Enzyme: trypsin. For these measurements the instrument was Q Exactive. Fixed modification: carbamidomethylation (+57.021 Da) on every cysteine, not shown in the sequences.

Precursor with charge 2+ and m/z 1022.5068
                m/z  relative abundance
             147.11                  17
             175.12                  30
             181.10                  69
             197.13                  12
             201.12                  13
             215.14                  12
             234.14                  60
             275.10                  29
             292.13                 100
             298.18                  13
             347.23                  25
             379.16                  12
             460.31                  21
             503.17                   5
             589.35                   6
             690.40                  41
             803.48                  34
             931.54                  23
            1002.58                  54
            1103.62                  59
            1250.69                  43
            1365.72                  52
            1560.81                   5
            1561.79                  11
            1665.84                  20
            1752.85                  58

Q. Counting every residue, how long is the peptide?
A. The peptide is 18 residues long.

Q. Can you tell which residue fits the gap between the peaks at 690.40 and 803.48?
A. It works out to 113.08, which fits leucine or isoleucine (L/I) (residue mass 113.08).

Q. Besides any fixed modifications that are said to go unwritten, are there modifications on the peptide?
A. No reportable modification.

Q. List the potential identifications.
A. YNTGDQDFTAQLTEIISK
Probability correct: 90%

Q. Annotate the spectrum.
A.
m/z 147.11: y1
m/z 234.14: y2
m/z 347.23: y3
m/z 460.31: y4
m/z 589.35: y5
m/z 690.40: y6
m/z 803.48: y7
m/z 931.54: y8
m/z 1002.58: y9
m/z 1103.62: y10
m/z 1250.69: y11
m/z 1365.72: y12
m/z 1665.84: y15
m/z 379.16: b3
m/z 197.13: int(LT-H2O)
m/z 201.12: int(IS)
m/z 215.14: int(LT)

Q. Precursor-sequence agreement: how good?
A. The computed m/z is 1022.4971; the error is therefore +9.5 ppm.

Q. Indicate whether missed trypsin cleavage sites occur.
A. Missed sites: 0.

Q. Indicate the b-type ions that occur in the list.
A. b3.